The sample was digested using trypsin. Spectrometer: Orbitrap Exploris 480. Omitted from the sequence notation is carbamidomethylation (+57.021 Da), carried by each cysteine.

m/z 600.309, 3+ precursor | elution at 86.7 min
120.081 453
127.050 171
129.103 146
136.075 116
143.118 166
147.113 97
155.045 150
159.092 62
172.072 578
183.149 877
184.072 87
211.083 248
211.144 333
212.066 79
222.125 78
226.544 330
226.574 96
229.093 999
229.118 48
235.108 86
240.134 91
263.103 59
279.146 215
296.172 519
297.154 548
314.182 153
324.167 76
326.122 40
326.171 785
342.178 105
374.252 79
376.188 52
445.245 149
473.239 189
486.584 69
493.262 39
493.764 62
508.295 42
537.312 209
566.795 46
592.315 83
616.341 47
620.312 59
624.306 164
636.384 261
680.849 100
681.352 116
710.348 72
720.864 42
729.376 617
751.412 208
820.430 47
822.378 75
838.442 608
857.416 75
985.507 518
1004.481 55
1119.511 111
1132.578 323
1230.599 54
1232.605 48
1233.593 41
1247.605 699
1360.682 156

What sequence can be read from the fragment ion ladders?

In neutral form, the 3+ precursor at m/z 600.309 has a mass of 1797.905 Da.

From a start of water plus a proton (19.018), the y ions read from the C-terminal end:
y1 147.113: +128.095 = K
y3 374.252: +227.139 = a gap that could be A + R, or L/I + N, or Q + V
y4 537.312: +163.060 = Y
y5 636.384: +99.072 = V
y6 751.412: +115.028 = D
y7 838.442: +87.030 = S
y8 985.507: +147.065 = F
y9 1132.578: +147.071 = F
y10 1247.605: +115.027 = D
y11 1360.682: +113.077 = L/I
Last y ion to MH+: 438.23 = residues left unassigned

b series from the N-terminal end, starting value H+ (1.007):
b2 172.072: +171.065 = a gap that could be G + N
b3 229.093: +57.021 = G
b4 342.178: +113.085 = L/I

b 342.178 plus y 1360.682 differs from the neutral mass plus two protons by 97.06 = P

Sequence with mass gaps: [171.065]GLPLDFFSDVY[227.139]K. L is written for L/I.

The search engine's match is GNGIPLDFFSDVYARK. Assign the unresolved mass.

The gap of 171.065 is GN, calculated 171.064.
The gap of 227.139 is AR, calculated 227.138.
Whole peptide: calculated 1797.905 Da, measured 1797.905.

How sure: 99%
Ion assignments: 147.113 y_1; 374.252 y_3; 537.312 y_4; 636.384 y_5; 751.412 y_6; 838.442 y_7; 985.507 y_8; 493.262 y_8²⁺; 1132.578 y_9; 566.795 y_9²⁺; 1247.605 y_10; 624.306 y_10²⁺; 1360.682 y_11; 680.849 y_11²⁺; 729.376 y_12²⁺; 172.072 b_2; 229.093 b_3; 342.178 b_4; 129.103 y_1-H2O; 820.430 y_7-H2O; 720.864 y_12-NH3²⁺; 155.045 b_2-NH3; 211.083 b_3-H2O; 212.066 b_3-NH3; 324.167 b_4-H2O; 314.182 a_4; 183.149 IP-CO internal; 211.144 IP internal; 229.118 LD internal; 235.108 FS internal; 263.103 DF internal; 326.171 PLD internal; 376.188 LDF internal; 473.239 PLDF internal; 620.312 PLDFF internal; 120.081 imm. F; 136.075 imm. Y; 681.352 y_11²⁺ iso1